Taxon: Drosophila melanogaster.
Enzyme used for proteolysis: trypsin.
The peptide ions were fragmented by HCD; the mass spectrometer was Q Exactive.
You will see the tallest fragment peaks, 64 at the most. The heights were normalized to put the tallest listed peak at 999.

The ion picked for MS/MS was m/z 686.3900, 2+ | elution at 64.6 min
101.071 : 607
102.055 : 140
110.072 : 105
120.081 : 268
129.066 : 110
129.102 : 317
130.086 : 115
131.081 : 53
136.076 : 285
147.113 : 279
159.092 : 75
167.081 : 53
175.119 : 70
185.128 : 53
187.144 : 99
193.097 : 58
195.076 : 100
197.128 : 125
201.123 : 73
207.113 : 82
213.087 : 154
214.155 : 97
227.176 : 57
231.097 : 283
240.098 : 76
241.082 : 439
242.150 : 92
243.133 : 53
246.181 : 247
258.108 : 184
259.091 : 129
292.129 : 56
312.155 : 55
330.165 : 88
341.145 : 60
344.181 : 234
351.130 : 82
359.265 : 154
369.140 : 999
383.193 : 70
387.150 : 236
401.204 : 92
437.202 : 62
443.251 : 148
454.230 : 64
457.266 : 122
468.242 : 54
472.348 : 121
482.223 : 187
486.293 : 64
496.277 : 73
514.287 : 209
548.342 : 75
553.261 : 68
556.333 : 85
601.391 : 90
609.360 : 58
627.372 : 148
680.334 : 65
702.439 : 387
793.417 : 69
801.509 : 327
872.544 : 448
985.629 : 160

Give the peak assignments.
147.113 (y1 +K), 246.181 (y2 +V), 359.265 (y3 +I), 472.348 (y4 +L), 601.391 (y5 +E), 702.439 (y6 +T), 801.509 (y7 +V), 872.544 (y8 +A), 985.629 (y9 +L), 259.091 (b2 +EE), 387.150 (b3 +Q), 129.102 (y1-H2O), 130.086 (y1-NH3), 548.342 (y10-H2O++), 241.082 (b2-H2O), 369.140 (b3-H2O), 482.223 (b4-H2O), 553.261 (b5-H2O), 102.055 (a1), 231.097 (a2), 185.128 (internal-LA), 201.123 (internal-VT), 214.155 (internal-QL-CO), 227.176 (internal-LI), 240.098 (internal-EQ-H2O), 242.150 (internal-QL), 243.133 (internal-EL), 258.108 (internal-EQ), 312.155 (internal-VTE-H2O), 330.165 (internal-VTE), 344.181 (internal-TEL), 401.204 (internal-AVTE), 443.251 (internal-VTEL), 457.266 (internal-TELI), 101.071 (imm Q)

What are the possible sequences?
  EEQLAVTELIVK, probability 0.99